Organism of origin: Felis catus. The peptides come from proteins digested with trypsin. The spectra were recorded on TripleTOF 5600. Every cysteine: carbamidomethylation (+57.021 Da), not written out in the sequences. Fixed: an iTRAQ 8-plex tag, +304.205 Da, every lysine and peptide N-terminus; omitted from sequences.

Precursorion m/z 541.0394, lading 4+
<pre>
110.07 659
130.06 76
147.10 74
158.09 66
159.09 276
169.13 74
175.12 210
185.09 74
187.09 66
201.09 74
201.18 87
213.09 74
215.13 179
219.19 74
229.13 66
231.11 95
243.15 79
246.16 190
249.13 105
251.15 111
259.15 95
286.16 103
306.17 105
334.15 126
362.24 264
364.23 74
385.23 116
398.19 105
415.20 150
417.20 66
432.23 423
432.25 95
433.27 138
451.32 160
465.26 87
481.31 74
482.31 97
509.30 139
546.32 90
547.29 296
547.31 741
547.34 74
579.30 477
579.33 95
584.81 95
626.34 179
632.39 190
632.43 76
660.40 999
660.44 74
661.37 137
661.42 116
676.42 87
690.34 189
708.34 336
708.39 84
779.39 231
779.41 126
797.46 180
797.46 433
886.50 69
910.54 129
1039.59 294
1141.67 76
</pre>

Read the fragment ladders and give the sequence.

Precursor: m/z 541.0394; charge: 4+; neutral mass: 2160.128 Da.

y ions in order from the C-terminus, measured from water plus a proton (19.018):
y1 175.12: +156.10 = R
y2 246.16: +71.04 = A
y3 432.23: +186.07 = W
y4 579.30: +147.07 = F
y5 708.34: +129.04 = E
y6 779.39: +71.05 = A
Step from the last y ion to MH+: 1381.75 = an unresolved gap

Start at 1.007 (a proton) and follow the b series from the N-terminus:
b1 362.24: +361.23 = G with the terminal +304.21
b2 433.27: +71.03 = A
b3 547.31: +114.04 = N
b4 660.40: +113.09 = L/I
b5 797.46: +137.06 = H
b6 910.54: +113.08 = L/I
b7 1039.59: +129.05 = E

b 1039.59 plus y 779.39 differs from the neutral mass plus two protons by 343.16 = an unresolved gap

That gives GANLHLE<343.16>AEFWAR; these steps do not settle the rest. Read L as L or I.

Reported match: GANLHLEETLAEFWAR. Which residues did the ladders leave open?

Gap 343.16 -> ETL (343.174)
Calculated mass 2160.127 Da; observed 2160.128 Da.

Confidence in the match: near certain
Marked peaks: b4 660.40, b3 547.31, immonium H 110.07, y4 579.30, y3 432.23, y5 708.34, b7 1039.59, immonium W 159.09, b1 362.24, y6 779.39, y1 175.12, y2 246.16, y5-H2O 690.34, b5 797.46, b9-H2O^2+ 626.34, y3-NH3 415.20, b2 433.27, b6 910.54, b8^2+ 584.81, internal-AE 201.09, internal-LHL 364.23, y1-NH3 158.09, y2-NH3 229.13